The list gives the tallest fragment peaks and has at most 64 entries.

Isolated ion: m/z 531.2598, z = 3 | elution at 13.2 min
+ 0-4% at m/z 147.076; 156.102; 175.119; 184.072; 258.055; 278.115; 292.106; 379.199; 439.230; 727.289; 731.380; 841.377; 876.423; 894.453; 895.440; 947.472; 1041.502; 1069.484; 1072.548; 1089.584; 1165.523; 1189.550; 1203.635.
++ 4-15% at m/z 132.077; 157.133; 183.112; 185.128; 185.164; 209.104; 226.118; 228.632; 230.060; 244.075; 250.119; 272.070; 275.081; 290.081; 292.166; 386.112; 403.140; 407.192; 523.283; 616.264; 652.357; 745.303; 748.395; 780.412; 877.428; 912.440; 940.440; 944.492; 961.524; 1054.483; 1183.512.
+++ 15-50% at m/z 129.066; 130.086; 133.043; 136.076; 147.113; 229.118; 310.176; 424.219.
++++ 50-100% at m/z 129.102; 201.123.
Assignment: VEC[+57.0215]NQGRPQVNYK [0.99]
Modified residues: carbamidomethylation on C3
Calculated mass: 1590.7573 Da
Error: +0.2 ppm
Explained intensity: 74%
Backbone bonds with an ion: 9 of 12
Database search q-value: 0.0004
Order taken from the database: V1-E2, G6-R7, P8-Q9
Marked peaks: {"201.123": "a2", "129.102": "y1-H2O", "147.113": "y1", "136.076": "Y immonium", "133.043": "C(cam) immonium", "229.118": "b2", "310.176": "y2", "130.086": "y1-NH3", "424.219": "y3", "748.395": "y6", "275.081": "internal C[+57.0215]N", "961.524": "y8", "226.118": "internal PQ", "407.192": "y3-NH3", "250.119": "internal NY-CO", "272.070": "internal EC[+57.0215]-H2O", "523.283": "y4", "290.081": "internal EC[+57.0215]", "403.140": "internal C[+57.0215]NQ", "292.166": "y2-H2O", "944.492": "y8-NH3", "147.076": "y2-NH3++", "439.230": "internal PQVN", "1069.484": "b9", "1089.584": "y9", "1072.548": "y9-NH3", "731.380": "y6-NH3", "278.115": "internal NY", "1203.635": "y10"}

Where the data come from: Cleavage enzyme: trypsin. Data were collected with HCD fragmentation on Q Exactive HF.